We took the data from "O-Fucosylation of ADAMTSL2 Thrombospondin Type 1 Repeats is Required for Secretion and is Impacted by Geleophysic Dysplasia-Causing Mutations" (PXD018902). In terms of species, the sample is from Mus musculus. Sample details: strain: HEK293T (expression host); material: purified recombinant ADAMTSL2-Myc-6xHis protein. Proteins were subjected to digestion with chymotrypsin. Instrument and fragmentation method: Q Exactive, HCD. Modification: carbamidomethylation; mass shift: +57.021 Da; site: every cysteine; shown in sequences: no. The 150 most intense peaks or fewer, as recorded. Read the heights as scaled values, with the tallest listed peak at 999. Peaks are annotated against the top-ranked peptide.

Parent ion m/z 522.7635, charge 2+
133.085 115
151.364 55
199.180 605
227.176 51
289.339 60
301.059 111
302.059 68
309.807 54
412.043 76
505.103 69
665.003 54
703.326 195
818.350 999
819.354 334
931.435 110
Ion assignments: 818.350 y7 | 931.435 y8 | 227.176 b2 | 199.180 a2 | 819.354 y7 isotope
Best candidate: IIFDEPPVD
Chance of being right: 50%